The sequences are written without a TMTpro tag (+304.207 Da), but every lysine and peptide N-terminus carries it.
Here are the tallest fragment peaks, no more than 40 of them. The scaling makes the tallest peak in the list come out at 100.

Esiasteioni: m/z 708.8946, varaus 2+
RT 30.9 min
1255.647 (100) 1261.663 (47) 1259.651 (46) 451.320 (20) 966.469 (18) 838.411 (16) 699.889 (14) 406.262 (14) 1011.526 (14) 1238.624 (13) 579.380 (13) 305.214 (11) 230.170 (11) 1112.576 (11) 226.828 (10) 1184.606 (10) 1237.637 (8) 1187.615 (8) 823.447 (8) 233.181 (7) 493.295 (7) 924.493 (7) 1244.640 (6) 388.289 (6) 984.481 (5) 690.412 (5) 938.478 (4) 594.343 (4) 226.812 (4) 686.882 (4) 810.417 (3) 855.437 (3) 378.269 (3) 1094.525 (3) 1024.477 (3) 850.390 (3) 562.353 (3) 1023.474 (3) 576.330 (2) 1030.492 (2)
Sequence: TSTDEQK [secure]
Chemical formula: C47[13C]14H103N11[15N]4O22; Precursor mass error: -0.5 ppm; Intensity explained: 35%; Neutral mass: 1415.775 Da; Order not fixed by the main ion series: D4-E5
Fragment ions: [(451.320, "y1"), (966.469, "b6"), (838.411, "b5"), (699.889, "precursor-18^2+"), (406.262, "b1"), (1011.526, "y6"), (579.380, "y2"), (305.214, "intact tag"), (823.447, "y4"), (493.295, "b2"), (924.493, "y5"), (690.412, "y3-18"), (938.478, "a6"), (594.343, "b3"), (810.417, "a5"), (378.269, "a1"), (562.353, "y2-17"), (576.330, "b3-18")]

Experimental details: Enzyme used for proteolysis: trypsin. Acquired on Orbitrap Fusion Lumos.